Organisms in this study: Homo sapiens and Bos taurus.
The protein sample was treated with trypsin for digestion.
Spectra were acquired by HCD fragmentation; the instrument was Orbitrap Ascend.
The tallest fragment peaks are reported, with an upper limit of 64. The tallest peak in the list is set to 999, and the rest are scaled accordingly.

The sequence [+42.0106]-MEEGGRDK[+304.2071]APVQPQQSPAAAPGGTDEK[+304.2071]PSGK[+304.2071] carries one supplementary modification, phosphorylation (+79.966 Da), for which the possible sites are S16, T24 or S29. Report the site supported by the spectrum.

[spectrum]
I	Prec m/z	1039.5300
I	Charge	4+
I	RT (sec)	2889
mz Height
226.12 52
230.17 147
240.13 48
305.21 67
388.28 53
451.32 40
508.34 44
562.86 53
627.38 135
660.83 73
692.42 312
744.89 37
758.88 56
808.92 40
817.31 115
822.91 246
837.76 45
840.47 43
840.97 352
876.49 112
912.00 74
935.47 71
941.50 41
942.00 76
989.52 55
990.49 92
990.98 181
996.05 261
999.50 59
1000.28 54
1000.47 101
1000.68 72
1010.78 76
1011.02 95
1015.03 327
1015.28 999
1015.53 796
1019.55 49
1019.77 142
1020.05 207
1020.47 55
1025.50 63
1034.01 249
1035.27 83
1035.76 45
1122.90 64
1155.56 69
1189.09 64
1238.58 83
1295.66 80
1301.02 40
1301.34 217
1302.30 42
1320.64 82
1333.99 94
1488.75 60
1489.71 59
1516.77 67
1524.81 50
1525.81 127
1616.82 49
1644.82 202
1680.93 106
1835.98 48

S16, not T24, is consistent with y11^2 at 840.97, y12^2 at 876.49 and y15^2 at 996.05. Looking at y4 at 692.42, y11^2 at 840.97 and y15^2 at 996.05, the match is with S16, not with S29. Position of the modification: S16. Written out: [+42.0106]-MEEGGRDK[+304.2071]APVQPQQS[+79.9663]PAAAPGGTDEK[+304.2071]PSGK[+304.2071].

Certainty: very high
Annotated peaks: 226.12 int(QP); 240.13 int(PAA); 305.21 whole tag; 451.32 y1; 508.34 y2; 562.86 y5^2; 627.38 y6^2; 660.83 b9^2; 692.42 y4; 758.88 b11^2; 817.31 b7; 822.91 b12^2; 837.76 y19^3; 840.97 y11^2; 876.49 y12^2; 912.00 y13^2; 935.47 b14^2; 990.49 b15-H2O^2; 990.98 b15-NH3^2; 996.05 y15^2; 999.50 b15^2; 1015.03 parent-H3PO4^4; 1015.28 parent-H3PO4^4 iso1; 1015.53 parent-H3PO4^4 iso2; 1034.01 b16-H3PO4^2; 1035.27 parent-NH3^4; 1189.09 b20-H3PO4^2; 1320.64 b9; 1516.77 b11; 1616.82 a12; 1644.82 b12; 1680.93 y11